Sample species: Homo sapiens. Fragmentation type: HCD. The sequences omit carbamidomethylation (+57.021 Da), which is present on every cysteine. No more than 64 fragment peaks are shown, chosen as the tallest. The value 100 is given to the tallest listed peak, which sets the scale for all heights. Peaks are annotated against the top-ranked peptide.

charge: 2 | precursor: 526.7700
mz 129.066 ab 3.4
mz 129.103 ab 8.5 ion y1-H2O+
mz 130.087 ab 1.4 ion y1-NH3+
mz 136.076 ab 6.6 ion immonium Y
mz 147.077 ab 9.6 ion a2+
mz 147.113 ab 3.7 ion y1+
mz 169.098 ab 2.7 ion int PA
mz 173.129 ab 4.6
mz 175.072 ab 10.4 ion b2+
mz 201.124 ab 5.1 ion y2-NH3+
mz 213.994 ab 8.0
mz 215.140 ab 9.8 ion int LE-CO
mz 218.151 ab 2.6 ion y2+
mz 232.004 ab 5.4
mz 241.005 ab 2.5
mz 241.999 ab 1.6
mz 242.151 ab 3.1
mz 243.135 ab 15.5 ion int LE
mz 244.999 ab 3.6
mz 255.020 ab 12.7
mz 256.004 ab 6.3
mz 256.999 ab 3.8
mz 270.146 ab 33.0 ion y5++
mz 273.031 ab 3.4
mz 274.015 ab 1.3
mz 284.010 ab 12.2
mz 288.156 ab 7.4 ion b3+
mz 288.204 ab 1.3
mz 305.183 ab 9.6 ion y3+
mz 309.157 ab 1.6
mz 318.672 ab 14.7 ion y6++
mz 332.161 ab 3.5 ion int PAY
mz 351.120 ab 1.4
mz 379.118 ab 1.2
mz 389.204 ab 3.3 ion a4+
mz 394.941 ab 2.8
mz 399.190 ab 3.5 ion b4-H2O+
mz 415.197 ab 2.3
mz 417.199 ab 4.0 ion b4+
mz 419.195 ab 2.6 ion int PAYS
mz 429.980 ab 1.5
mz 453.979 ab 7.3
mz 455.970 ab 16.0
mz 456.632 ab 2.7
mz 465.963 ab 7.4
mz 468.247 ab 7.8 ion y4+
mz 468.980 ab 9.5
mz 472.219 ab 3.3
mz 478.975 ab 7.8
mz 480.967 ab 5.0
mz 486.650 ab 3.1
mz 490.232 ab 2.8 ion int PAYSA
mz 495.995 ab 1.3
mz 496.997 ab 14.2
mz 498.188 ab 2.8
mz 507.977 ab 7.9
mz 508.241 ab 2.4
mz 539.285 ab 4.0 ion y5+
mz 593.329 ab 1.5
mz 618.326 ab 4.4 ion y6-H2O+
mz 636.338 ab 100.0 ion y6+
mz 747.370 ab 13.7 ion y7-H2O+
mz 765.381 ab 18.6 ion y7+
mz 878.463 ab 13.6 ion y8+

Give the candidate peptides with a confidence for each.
{"SSLEPAYSAK": "near certain"}

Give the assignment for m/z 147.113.
m/z 147.113 is assigned as y1+, that is, the last residue (K), charge 1+.

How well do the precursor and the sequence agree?
Compared with the calculated m/z (526.7666), the error amounts to +6.5 ppm.